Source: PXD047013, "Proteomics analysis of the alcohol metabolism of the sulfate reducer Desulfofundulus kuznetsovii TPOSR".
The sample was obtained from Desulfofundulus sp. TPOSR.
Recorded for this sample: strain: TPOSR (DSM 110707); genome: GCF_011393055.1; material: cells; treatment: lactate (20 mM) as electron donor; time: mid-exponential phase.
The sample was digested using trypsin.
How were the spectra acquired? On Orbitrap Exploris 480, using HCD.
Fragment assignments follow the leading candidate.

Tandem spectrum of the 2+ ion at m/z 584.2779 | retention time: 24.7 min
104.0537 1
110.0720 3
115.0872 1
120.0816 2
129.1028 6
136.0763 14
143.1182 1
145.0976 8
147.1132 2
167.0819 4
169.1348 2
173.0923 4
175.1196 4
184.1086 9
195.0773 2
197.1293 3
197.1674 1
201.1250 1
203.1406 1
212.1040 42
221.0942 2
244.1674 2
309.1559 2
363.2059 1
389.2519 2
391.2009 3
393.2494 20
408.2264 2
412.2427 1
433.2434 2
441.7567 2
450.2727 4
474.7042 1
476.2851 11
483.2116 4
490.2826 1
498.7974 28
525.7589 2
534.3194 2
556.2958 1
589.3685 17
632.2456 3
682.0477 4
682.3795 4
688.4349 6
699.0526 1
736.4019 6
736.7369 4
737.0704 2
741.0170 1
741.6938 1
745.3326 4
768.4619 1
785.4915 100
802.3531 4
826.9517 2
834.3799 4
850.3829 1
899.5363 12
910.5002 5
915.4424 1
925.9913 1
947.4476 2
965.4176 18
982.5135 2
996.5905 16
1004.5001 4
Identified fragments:
203.1406  y2
834.3799  y7
947.4476  y8
1004.5001  y9
221.0942  b2
850.3829  b7
965.4176  b8
483.2116  b8++
474.7042  b8-NH3++
104.0537  imm. M
136.0763  imm. Y
Hits:
  YGIMRNDDLA (very likely, 90%)
Molecular formula: C49H78N14O17S; Monoisotopic mass: 1166.5390 Da; Intensity explained: 12%; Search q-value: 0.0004; From protein: Transcription attenuation protein MtrB (SAMN02745219_02803, A0A1M6K702); Precursor neutral mass: 1166.541 Da; Order taken from the database: M4-D7, L9-A10
Likely also present: TAPNPVLSTIR, 2+, precursor 584.84. Ions: b2 173.0923, y1 175.1196, y3 389.2519, y4 476.2851, y5 589.3685, y6 688.4349, y7 785.4915, y8 899.5363, y9 996.5905